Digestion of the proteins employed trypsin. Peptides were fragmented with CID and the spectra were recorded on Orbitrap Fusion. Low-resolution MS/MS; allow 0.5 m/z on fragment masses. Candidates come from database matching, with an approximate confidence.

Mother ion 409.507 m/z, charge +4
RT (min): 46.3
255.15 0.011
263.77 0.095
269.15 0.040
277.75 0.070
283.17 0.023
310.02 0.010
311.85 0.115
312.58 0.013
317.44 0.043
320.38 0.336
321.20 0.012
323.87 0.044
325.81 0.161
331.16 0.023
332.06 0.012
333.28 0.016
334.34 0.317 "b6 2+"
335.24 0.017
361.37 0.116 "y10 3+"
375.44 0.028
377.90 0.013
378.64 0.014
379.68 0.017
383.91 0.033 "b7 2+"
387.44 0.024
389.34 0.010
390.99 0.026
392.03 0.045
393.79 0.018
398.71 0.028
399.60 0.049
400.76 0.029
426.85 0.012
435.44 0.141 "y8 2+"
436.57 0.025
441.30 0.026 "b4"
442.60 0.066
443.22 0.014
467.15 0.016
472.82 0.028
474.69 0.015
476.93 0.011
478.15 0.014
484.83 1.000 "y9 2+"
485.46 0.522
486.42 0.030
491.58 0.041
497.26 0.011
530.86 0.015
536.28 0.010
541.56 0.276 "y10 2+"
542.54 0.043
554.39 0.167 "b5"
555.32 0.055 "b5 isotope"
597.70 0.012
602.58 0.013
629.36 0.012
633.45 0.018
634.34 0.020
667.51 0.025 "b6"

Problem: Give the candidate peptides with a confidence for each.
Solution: GRLNLLVNALGKNPR, 0.99

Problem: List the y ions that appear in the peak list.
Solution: y8, y9 and y10.

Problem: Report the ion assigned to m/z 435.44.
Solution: That's y8 2+ at m/z 435.44, in other words the last 8 residues (NALGKNPR), charge 2+.

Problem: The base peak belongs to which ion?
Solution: The ion at m/z 484.83 is y9 2+, corresponding to the last 9 residues (VNALGKNPR), charge 2+.